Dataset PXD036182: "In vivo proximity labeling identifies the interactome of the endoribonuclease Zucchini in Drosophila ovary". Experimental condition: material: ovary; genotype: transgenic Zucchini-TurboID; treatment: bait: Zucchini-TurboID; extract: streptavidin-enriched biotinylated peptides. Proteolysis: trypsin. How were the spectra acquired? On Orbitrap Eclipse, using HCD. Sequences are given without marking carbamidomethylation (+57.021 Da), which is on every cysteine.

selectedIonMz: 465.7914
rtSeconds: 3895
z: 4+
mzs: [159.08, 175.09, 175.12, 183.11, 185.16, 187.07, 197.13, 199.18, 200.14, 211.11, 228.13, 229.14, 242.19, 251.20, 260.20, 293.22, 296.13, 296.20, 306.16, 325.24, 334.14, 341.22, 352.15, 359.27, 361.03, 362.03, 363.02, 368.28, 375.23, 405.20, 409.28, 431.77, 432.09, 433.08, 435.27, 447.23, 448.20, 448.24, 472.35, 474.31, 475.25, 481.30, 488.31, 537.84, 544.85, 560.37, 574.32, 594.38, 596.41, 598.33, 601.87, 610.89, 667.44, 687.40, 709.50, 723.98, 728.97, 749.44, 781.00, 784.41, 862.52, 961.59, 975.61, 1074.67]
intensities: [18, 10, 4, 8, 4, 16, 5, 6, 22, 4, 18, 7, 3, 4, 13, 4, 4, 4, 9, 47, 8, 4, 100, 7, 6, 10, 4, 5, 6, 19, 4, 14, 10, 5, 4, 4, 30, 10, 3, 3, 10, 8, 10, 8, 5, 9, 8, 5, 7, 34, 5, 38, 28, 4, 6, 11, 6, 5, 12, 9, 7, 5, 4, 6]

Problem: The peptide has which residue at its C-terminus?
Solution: K (lysine).

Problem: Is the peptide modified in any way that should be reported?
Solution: No, nothing to report.

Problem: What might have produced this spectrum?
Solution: GEINLLTGIRIAHLVLK (high)

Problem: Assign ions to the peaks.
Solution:
159.08,a(2)
187.07,b(2)
242.19,y(2)-H2O
260.20,y(2)
341.22,int INL
359.27,y(3)
435.27,int IAHL
472.35,y(4)
560.37,y(10)^2+
610.89,y(11)^2+
667.44,y(12)^2+
723.98,y(13)^2+
781.00,y(14)^2+